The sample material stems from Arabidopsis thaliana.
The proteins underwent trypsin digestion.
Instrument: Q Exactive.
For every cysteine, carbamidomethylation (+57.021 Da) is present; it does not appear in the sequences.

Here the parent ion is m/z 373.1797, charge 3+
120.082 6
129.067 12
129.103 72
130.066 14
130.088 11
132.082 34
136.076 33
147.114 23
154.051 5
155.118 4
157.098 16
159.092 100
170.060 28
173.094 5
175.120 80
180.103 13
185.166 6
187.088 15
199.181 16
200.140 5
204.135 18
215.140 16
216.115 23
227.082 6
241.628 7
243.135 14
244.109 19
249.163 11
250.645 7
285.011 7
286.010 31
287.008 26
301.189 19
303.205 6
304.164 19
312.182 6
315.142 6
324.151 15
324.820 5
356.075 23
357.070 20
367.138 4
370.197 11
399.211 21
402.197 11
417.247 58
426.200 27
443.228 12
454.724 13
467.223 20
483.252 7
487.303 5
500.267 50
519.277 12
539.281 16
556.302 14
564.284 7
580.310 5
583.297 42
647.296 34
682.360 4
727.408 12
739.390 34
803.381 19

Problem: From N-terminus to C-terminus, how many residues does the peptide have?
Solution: 10 residues long.

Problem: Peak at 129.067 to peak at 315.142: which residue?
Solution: Measured gap 186.075 versus residue mass 186.079: a match to tryptophan (W).

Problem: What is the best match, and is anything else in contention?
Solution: AGWGVM[Oxidation]TSHR (0.99)

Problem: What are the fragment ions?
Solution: b2 129.067, imm. W 159.092, y1 175.120, y4-H2O²⁺ 241.628, y2 312.182, b3 315.142, y5²⁺ 324.151, y7-CH4SO²⁺ 370.197, y3 399.211, y7²⁺ 402.197, y4 500.267, y5-CH4SO 583.297, y5 647.296, y7-CH4SO 739.390, y7 803.381

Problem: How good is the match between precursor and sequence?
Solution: Theoretical m/z = 373.1784, thus error = +3.4 ppm.